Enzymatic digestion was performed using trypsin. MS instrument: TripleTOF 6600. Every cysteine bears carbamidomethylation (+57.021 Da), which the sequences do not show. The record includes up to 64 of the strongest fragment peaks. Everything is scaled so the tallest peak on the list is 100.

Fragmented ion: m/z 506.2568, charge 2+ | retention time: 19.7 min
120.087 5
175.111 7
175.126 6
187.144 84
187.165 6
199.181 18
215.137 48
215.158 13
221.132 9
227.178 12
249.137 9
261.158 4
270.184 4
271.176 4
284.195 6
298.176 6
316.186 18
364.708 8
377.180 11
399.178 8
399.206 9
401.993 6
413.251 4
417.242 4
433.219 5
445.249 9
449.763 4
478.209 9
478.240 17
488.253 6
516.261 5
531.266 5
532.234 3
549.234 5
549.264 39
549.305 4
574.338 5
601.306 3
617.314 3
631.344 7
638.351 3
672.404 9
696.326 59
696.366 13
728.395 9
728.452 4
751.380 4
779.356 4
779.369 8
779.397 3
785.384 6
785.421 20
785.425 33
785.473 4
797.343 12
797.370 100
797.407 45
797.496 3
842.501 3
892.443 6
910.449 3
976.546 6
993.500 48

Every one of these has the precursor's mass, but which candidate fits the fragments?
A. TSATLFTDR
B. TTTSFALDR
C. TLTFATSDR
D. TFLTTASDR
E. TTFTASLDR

TLTFATSDR, option C.

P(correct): 99%
Peak assignments: y7 (797.370), a2 (187.144), y6 (696.326), b2 (215.137), y5 (549.264), b3 (316.186), y3 (377.180), b4-H2O (445.249), y7-H2O (779.369), b3-H2O (298.176), y8-H2O (892.443), b6-H2O (617.314), y5-NH3 (532.234), y8 (910.449)